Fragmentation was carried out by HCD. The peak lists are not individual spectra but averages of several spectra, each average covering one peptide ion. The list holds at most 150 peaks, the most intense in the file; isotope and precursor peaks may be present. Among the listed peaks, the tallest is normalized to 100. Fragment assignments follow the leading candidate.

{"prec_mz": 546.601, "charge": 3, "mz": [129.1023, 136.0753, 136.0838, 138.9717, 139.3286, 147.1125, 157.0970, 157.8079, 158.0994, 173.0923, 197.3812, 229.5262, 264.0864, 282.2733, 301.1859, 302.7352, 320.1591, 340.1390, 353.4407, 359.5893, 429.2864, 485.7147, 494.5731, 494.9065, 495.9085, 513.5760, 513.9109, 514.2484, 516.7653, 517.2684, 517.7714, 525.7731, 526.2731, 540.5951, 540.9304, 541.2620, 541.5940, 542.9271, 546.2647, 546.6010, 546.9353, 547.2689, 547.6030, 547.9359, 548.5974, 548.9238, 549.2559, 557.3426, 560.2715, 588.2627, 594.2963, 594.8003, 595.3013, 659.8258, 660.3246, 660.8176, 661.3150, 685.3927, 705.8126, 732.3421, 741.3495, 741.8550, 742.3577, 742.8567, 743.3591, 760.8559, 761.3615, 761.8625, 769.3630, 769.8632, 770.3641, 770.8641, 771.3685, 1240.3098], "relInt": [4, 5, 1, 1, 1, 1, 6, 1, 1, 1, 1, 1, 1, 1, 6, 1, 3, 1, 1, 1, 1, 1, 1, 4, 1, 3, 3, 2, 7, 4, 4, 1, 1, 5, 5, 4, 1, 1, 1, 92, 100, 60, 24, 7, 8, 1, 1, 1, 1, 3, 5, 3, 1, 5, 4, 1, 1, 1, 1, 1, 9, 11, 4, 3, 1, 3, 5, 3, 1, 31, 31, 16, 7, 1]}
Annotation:
* 147.1125 = y1 +K
* 301.1859 = y3 +PG
* 429.2864 = y4 +K
* 557.3426 = y5 +Q
* 685.3927 = y6 +Q
* 525.7731 = y8++ +W[+15.9949]Y
* 594.2963 = y9++ +H
* 659.8258 = y10++ +M
* 741.3495 = y11++ +Y
* 494.5731 = y11+++
* 769.8632 = y12++ +G
* 513.5760 = y12+++
* 157.0970 = b2 +VG
* 320.1591 = b3 +Y
* 588.2627 = b5 +MH
* 761.3615 = y12-NH3++
* 129.1023 = a2
* 560.2715 = a5
* 540.5951 = precursor-H2O+++
* 546.6010 = precursor+++
* 340.1390 = HW[+15.9949] internal
* 136.0753 = immonium Y
* 158.0994 = b2 isotope
* 513.9109 = y12+++ isotope
* 514.2484 = y12+++ 2nd isotope
* 526.2731 = y8++ isotope
* 540.9304 = precursor-H2O+++ isotope
* 541.2620 = precursor-H2O+++ 2nd isotope
* 541.5940 = precursor-H2O+++ 3rd isotope
* 546.9353 = precursor+++ isotope
* 547.2689 = precursor+++ 2nd isotope
* 547.6030 = precursor+++ 3rd isotope
* 594.8003 = y9++ isotope
* 595.3013 = y9++ 2nd isotope
* 660.3246 = y10++ isotope
* 660.8176 = y10++ 2nd isotope
* 661.3150 = y10++ 3rd isotope
* 741.8550 = y11++ isotope
* 742.3577 = y11++ 2nd isotope
* 742.8567 = y11++ 3rd isotope
* 761.8625 = y12-NH3++ isotope
* 770.3641 = y12++ isotope
* 770.8641 = y12++ 2nd isotope
* 771.3685 = y12++ 3rd isotope
Interpretation: VGYMHW[+15.9949]YQQKPGK
Assignment confidence: confident
Close rivals: n/a
PTMs: oxidation on W6 | Intensity explained: 90% | Backbone bonds with an ion: 10 of 12 | Order taken from the database: W6-Y7, P11-G12